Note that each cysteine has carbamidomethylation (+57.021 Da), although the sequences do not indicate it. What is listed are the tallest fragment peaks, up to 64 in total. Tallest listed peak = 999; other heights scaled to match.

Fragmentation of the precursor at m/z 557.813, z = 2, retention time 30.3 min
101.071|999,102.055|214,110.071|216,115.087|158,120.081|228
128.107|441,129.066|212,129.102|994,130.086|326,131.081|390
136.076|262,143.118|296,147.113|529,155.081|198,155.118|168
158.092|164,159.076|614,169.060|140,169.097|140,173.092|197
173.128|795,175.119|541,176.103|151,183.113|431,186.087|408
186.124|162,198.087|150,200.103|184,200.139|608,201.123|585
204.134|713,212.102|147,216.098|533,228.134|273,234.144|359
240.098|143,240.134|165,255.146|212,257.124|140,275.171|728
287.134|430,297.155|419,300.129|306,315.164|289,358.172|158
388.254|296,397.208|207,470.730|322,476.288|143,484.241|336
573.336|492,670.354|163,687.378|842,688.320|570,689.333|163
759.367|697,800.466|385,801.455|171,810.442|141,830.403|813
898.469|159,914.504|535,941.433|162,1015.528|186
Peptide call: VTNLNGQIAGK [near certain, 99%]
Calculated monoisotopic mass: 1113.6142 Da
Explained intensity: 44%
Cleavages seen: 8 of 10
Organism: Chlorella vulgaris
Termini: one end was not made by the enzyme
Stretches of unproven order: V1-T2, G6-Q7
Annotation:
101.071|999 = imm(Q),102.055|214 = unknown,110.071|216 = unknown,115.087|158 = unknown,120.081|228 = unknown
128.107|441 = unknown,129.066|212 = unknown,129.102|994 = y1-18,130.086|326 = y1-17,131.081|390 = unknown
136.076|262 = unknown,143.118|296 = unknown,147.113|529 = y1,155.081|198 = unknown,155.118|168 = unknown
158.092|164 = unknown,159.076|614 = unknown,169.060|140 = unknown,169.097|140 = unknown,173.092|197 = unknown
173.128|795 = a2,175.119|541 = unknown,176.103|151 = unknown,183.113|431 = b2-18,186.087|408 = unknown
186.124|162 = y2-18,198.087|150 = unknown,200.103|184 = unknown,200.139|608 = unknown,201.123|585 = b2
204.134|713 = y2,212.102|147 = unknown,216.098|533 = unknown,228.134|273 = unknown,234.144|359 = unknown
240.098|143 = unknown,240.134|165 = unknown,255.146|212 = unknown,257.124|140 = unknown,275.171|728 = y3
287.134|430 = unknown,297.155|419 = b3-18,300.129|306 = int(NGQ),315.164|289 = b3,358.172|158 = unknown
388.254|296 = y4,397.208|207 = unknown,470.730|322 = unknown,476.288|143 = unknown,484.241|336 = unknown
573.336|492 = y6,670.354|163 = y7-17,687.378|842 = y7,688.320|570 = unknown,689.333|163 = unknown
759.367|697 = unknown,800.466|385 = y8,801.455|171 = unknown,810.442|141 = unknown,830.403|813 = unknown
898.469|159 = unknown,914.504|535 = y9,941.433|162 = unknown,1015.528|186 = unknown

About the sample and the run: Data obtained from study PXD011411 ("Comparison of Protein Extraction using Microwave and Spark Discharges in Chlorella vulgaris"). Sample from Chlorella vulgaris. Experimental condition: material: whole cells; treatment: spark discharge; extract: pellet; time: directly processed. Enzyme used for proteolysis: trypsin. Recorded with HCD fragmentation (instrument: Q Exactive).